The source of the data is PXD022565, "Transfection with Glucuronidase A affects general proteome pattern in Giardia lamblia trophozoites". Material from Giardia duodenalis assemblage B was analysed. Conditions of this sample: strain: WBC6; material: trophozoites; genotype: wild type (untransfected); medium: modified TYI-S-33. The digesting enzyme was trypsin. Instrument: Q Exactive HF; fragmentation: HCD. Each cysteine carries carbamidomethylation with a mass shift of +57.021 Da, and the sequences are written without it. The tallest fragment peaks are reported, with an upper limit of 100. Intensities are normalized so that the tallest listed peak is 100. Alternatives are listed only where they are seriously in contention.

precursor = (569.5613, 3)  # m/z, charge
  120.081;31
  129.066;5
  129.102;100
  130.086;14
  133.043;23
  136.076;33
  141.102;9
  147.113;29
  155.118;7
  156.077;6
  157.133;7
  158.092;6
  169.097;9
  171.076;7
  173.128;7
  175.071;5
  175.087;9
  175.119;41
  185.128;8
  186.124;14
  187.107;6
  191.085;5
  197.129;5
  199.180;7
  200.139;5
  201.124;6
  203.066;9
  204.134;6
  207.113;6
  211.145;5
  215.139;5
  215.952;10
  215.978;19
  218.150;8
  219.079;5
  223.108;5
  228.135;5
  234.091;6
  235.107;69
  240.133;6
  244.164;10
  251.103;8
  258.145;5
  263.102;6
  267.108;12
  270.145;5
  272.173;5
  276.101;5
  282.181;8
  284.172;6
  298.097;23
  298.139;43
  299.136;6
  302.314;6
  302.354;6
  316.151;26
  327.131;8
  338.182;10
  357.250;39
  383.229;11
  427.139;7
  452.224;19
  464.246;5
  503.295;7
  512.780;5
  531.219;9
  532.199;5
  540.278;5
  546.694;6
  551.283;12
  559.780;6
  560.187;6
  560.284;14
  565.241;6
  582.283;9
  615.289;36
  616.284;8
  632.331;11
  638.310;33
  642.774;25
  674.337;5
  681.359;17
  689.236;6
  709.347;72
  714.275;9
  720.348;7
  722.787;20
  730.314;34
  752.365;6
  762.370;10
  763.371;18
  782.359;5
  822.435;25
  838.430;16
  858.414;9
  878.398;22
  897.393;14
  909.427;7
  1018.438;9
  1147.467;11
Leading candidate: DFCHECKDYNYR
Probability correct: 0.99
Elemental formula: C72H99N21O24S2
Calculated mass: 1705.6613 Da
Precursor mass error: +0.4 ppm
Intensity explained: 31%
Bond coverage: 11 of 11
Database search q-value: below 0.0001
Observed mass: 1705.662 Da
Order taken from the database: none
Interpreted peaks: 175.119 y_1 +R; 338.182 y_2 +Y; 452.224 y_3 +N; 615.289 y_4 +Y; 730.314 y_5 +D; 858.414 y_6 +K; 1018.438 y_7 +C; 642.774 y_9++ +HE; 722.787 y_10++ +C; 531.219 y_11+++ +F; 263.102 b_2 +DF; 560.187 b_4 +CH; 689.236 b_5 +E; 546.694 b_8++ +CKD; 158.092 y_1-NH3; 565.241 y_8-H2O++; 714.275 y_10-NH3++; 235.107 a_2; 532.199 a_4; 427.139 internal CHE; 120.081 imm F; 133.043 imm C(cam); 136.076 imm Y
Looks chimeric with: DSLIASSSTTR, charge 2, m/z 569.29; its peaks: 203.066 b_2; 316.151 b_3; 464.246 y_4; 638.310 y_6; 674.337 b_7; 709.347 y_7; 822.435 y_8